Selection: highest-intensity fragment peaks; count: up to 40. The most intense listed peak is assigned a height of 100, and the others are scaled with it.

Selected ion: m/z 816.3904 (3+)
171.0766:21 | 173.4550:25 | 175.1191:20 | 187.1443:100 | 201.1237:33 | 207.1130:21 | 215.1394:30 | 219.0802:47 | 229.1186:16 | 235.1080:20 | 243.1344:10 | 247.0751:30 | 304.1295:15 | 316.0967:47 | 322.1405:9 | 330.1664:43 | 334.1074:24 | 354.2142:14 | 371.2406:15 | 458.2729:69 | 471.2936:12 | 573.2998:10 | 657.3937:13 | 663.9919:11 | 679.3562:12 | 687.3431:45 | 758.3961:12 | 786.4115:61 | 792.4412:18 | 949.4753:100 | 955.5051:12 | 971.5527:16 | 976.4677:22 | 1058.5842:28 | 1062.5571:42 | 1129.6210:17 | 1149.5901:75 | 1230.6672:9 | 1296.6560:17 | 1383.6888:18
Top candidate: VRPYYIYQC(+57.02)DLSMGLEHFR
ID confidence: 90%
Modifications: carbamidomethylation on C9
Formula: C111H163N29O30S2
Calculated mass: 2446.1562 Da
Mass error: -2.8 ppm
Explained intensity: 8%
From protein: L-lysine 2,3-aminomutase (kamA, Q8RHX4)
Protein's organism: Fusobacterium nucleatum
Order not shown by the fragments: V1-Y5, Q8-L11, S12-M13, G14-F18
Fragment assignments:
171.0766:21 = ? | 173.4550:25 = ? | 175.1191:20 = y(1) | 187.1443:100 = ? | 201.1237:33 = ? | 207.1130:21 = ? | 215.1394:30 = ? | 219.0802:47 = ? | 229.1186:16 = ? | 235.1080:20 = ? | 243.1344:10 = ? | 247.0751:30 = ? | 304.1295:15 = ? | 316.0967:47 = ? | 322.1405:9 = ? | 330.1664:43 = ? | 334.1074:24 = ? | 354.2142:14 = ? | 371.2406:15 = ? | 458.2729:69 = ? | 471.2936:12 = ? | 573.2998:10 = ? | 657.3937:13 = ? | 663.9919:11 = ? | 679.3562:12 = b(5) | 687.3431:45 = ? | 758.3961:12 = y(6) | 786.4115:61 = ? | 792.4412:18 = b(6) | 949.4753:100 = ? | 955.5051:12 = b(7) | 971.5527:16 = ? | 976.4677:22 = y(8) | 1058.5842:28 = ? | 1062.5571:42 = ? | 1129.6210:17 = ? | 1149.5901:75 = ? | 1230.6672:9 = ? | 1296.6560:17 = ? | 1383.6888:18 = ?
Likely also present: DMSFSLYVNDSPVR (2+), giving b(2) 247.0751, b(3) 334.1074, y(3) 371.2406, y(4) 458.2729, y(5) 573.2998, y(6) 687.3431, y(7) 786.4115, y(8) 949.4753, y(9) 1062.5571, y(10) 1149.5901, y(11) 1296.6560, y(12) 1383.6888

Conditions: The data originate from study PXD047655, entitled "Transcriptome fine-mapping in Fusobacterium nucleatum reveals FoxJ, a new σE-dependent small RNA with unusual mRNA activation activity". Sample from Fusobacterium nucleatum subsp. nucleatum ATCC 23726. Conditions of this sample: strain: ATCC 23726; material: cells; genome: NZ_CP028109.1. Enzymatic digestion was performed using trypsin. Instrument and fragmentation method: Orbitrap Fusion, HCD.